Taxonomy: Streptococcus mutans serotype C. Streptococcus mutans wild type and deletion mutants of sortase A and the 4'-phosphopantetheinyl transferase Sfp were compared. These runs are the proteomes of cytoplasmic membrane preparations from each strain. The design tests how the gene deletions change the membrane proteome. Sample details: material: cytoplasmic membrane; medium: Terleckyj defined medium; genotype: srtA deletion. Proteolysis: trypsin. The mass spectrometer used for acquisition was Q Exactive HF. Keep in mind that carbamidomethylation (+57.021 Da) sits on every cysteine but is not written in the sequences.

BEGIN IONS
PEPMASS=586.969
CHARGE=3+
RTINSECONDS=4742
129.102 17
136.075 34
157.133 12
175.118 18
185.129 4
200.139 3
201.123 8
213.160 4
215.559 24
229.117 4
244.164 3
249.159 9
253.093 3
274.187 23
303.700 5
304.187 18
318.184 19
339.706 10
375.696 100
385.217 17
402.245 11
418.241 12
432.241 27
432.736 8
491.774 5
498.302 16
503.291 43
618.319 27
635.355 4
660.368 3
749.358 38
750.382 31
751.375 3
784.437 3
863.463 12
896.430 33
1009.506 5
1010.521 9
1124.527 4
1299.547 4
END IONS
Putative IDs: {"LRDIHDLFMDTGLGR": 0.99}
Modifications: none
Theoretical neutral mass: 1757.8883 Da
Backbone bonds with an ion: 10 of 14
Source protein: Chromosome partition protein Smc (smc, A0AAX1K2Y6)
Protein positions: 121-135
Species: Streptococcus mutans
Fragment assignments:
  175.118 y1
  402.245 y4
  503.291 y5
  618.319 y6
  749.358 y7
  896.430 y8
  1009.506 y9
  1124.527 y10
  385.217 b3
  498.302 b4
  635.355 b5
  318.184 b5++
  750.382 b6
  375.696 b6++
  863.463 b7
  432.241 b7++
  201.123 internal DI-CO
  229.117 internal DI
  253.093 internal HD